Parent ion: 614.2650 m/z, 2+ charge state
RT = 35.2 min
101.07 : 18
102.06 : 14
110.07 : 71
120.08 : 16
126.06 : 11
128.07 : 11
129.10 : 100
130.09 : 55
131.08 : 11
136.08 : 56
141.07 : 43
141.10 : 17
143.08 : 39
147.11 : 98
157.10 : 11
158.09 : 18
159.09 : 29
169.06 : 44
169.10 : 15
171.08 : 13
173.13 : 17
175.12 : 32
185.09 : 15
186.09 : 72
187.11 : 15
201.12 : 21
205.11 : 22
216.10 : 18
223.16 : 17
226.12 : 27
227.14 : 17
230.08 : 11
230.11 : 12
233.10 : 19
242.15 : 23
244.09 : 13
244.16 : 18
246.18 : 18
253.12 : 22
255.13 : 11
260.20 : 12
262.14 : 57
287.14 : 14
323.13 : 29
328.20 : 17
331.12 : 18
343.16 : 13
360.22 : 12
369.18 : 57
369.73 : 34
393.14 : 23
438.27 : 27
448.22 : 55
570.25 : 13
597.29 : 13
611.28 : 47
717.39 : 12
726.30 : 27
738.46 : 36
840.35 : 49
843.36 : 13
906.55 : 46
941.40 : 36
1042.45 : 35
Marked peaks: 147.11 is y_1; 262.14 is y_2; 448.22 is y_3; 611.28 is y_4; 726.30 is y_5; 840.35 is y_6; 941.40 is y_7; 1042.45 is y_8; 186.09 is b_2; 287.14 is b_3; 129.10 is y_1-18; 130.09 is y_1-17; 169.06 is b_2-17; 158.09 is a_2; 331.12 is internal TND; 393.14 is internal NDY; 136.08 is immonium Y; 159.09 is immonium W
Candidate sequences:
- ANTTNDYWDK, 99%
PTMs: none | Matched intensity: 46% | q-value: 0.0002

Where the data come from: Material from Drosophila melanogaster was analysed. The enzyme used for digestion was trypsin. Mass spectrometer: Q Exactive. Fragmentation method: HCD.